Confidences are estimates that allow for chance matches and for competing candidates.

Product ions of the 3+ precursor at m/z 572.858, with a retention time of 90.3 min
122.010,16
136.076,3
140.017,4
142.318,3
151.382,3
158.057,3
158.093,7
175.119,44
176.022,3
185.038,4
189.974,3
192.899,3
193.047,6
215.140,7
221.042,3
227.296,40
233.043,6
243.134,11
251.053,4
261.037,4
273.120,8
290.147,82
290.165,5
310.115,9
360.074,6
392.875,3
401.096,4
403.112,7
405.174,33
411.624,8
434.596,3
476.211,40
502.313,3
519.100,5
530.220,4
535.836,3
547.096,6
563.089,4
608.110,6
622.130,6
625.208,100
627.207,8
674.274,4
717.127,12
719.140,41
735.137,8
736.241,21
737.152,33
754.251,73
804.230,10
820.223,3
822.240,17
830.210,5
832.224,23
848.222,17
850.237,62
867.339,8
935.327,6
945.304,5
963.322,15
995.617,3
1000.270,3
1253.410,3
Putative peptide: EC[+45.9877]C[+45.9877]HGDLLEC[+45.9877]ADDR 99%
Calculated mass: 1715.5540 Da | Order not shown by the fragments: E1-G5
Peak assignments: 175.119 = y1, 290.147 = y2, 405.174 = y3, 476.211 = y4, 625.208 = y5, 754.251 = y6, 867.339 = y7, 622.130 = b5, 737.152 = b6, 850.237 = b7, 963.322 = b8, 158.093 = y1-NH3, 273.120 = y2-NH3, 736.241 = y6-H2O, 261.037 = b2-H2O, 547.096 = b4-H2O, 719.140 = b6-H2O, 360.074 = b6-H2O++, 832.224 = b7-H2O, 945.304 = b8-H2O, 251.053 = a2, 822.240 = a7, 935.327 = a8, 193.047 = C[+45.9877]A-CO internal, 215.140 = LE-CO internal, 221.042 = C[+45.9877]A internal, 243.134 = LE internal, 310.115 = HGD internal

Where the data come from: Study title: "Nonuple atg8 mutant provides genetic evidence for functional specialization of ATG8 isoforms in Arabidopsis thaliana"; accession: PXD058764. Sample origin: Arabidopsis thaliana. Recorded for this sample: strain: Col-0; material: seedlings, 7-day-old; extract: streptavidin pull-down of biotinylated proteins, on-bead trypsin digest. Protease for the digest: trypsin. Fragment spectra were generated by HCD and measured on Orbitrap Exploris 480.